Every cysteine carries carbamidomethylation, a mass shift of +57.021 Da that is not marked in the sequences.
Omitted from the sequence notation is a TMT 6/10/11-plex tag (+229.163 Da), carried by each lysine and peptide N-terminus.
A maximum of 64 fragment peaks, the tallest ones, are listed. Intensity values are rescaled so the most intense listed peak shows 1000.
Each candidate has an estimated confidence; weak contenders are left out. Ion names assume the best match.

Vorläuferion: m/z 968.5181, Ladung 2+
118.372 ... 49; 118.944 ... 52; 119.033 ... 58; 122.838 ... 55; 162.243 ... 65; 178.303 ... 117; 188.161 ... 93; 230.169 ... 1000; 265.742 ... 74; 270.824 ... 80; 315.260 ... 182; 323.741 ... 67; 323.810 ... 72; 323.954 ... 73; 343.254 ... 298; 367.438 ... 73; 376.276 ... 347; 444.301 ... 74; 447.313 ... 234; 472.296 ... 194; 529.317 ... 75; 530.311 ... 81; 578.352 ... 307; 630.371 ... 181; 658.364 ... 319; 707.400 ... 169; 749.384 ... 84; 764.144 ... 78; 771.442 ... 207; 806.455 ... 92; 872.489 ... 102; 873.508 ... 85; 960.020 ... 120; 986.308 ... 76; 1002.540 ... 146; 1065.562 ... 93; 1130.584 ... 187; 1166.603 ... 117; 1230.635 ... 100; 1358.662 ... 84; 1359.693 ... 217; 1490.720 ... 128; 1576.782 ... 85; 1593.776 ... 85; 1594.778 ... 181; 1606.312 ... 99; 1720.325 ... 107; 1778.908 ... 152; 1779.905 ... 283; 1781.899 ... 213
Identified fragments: 230.169 [intact tag] | 376.276 [y_1] | 658.364 [b_4] | 578.352 [y_3] | 343.254 [b_1] | 447.313 [y_2] | 771.442 [b_5] | 472.296 [b_2] | 1130.584 [b_8] | 315.260 [a_1] | 707.400 [y_4] | 960.020 [parent-NH3++] | 872.489 [b_6] | 806.455 [y_5] | 1593.776 [y_12] | 1576.782 [y_12-NH3] | 529.317 [b_3] | 444.301 [a_2]
Top candidate: LEGELTEEVEMAK 0.99
Monoisotopic mass: 1935.0276 Da
Explained intensity: 54%
Bonds covered: 11 of 12
Residues whose order the peaks leave open: none

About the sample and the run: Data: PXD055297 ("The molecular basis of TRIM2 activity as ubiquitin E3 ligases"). Species listed for the study: Homo sapiens and Mus musculus. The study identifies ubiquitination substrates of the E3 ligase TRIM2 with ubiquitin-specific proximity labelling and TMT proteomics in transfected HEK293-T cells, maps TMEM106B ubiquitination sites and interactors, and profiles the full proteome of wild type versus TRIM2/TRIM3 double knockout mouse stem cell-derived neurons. Enzyme: trypsin. The technique used to fragment the peptides was HCD.